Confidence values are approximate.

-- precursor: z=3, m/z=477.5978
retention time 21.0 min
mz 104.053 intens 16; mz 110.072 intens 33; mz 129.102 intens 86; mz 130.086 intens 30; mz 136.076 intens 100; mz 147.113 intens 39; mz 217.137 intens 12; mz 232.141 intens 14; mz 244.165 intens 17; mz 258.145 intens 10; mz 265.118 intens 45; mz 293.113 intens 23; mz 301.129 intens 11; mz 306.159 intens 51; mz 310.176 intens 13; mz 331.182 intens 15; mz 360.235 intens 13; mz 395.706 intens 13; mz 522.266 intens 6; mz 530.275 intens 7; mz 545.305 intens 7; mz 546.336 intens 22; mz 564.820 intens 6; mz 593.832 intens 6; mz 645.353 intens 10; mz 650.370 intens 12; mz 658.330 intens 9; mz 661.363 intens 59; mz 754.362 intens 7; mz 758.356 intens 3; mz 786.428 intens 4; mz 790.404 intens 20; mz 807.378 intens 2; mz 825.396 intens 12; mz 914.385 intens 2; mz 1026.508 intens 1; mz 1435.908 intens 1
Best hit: MLREQKEQLQK
Certainty: 99%
Molecular formula: C60H107N19O19S | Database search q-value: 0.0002 | Protein match: YLP motif-containing protein 1 (Ylpm1, D3YWX2)
Peak annotations:
104.05,Imm-M
129.10,y1-18
130.09,y1-17
147.11,y1
217.14,a2
258.15,y2-17
522.27,b8^2
530.28,b4
593.83,y9^2
645.35,y5
650.37,y10^2
658.33,b5
786.43,b6
1026.51,b8-17

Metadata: The sample was prepared from Mus musculus. Experimental condition: material: nuclear extract; extract: GFP-trap immunoprecipitate. The proteins underwent trypsin digestion. The instrument was Q Exactive HF-X, and the fragmentation method was HCD.